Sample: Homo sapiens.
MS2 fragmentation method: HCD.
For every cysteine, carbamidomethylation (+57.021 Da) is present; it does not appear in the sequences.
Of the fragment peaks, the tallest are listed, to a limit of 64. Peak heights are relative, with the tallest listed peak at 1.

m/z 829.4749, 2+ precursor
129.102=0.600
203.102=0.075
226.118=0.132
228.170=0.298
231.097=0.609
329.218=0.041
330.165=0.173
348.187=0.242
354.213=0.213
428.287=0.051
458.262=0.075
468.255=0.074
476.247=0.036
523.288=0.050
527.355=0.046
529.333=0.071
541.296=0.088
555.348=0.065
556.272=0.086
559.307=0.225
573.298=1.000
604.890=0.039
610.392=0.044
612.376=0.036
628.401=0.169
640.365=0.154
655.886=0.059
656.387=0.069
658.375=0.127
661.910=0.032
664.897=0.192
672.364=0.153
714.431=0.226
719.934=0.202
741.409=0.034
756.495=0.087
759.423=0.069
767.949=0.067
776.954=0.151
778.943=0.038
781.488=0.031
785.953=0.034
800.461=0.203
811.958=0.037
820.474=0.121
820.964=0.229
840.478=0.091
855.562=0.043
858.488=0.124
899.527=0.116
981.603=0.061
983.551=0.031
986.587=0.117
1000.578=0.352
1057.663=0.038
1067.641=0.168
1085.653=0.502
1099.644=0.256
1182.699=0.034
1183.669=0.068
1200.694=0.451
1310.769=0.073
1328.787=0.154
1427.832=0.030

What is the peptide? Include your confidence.
* TEVKTVTVKVPQKNS: 0.99

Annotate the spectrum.
203.102  a(2)
226.118  int PQ
228.170  int VK
231.097  b(2)
329.218  int VKT
330.165  b(3)
348.187  y(3)
354.213  int PQK
428.287  int VKTV
458.262  b(4)
468.255  int PQKN
476.247  y(4)
541.296  b(5)-H2O
556.272  y(5)-NH3
559.307  b(5)
573.298  y(5)
640.365  b(6)-H2O
655.886  b(12)(2+)
656.387  y(12)-NH3(2+)
658.375  b(6)
664.897  y(12)(2+)
672.364  y(6)
714.431  y(13)(2+)
719.934  b(13)(2+)
741.409  b(7)-H2O
759.423  b(7)
767.949  b(14)-H2O(2+)
776.954  b(14)(2+)
800.461  y(7)
820.474  prec-H2O(2+)
820.964  prec-NH3(2+)
840.478  b(8)-H2O
858.488  b(8)
899.527  y(8)
983.551  y(9)-NH3
986.587  b(9)
1000.578  y(9)
1057.663  a(10)
1067.641  b(10)-H2O
1085.653  b(10)
1099.644  y(10)
1182.699  b(11)
1183.669  y(11)-NH3
1200.694  y(11)
1310.769  b(12)
1328.787  y(12)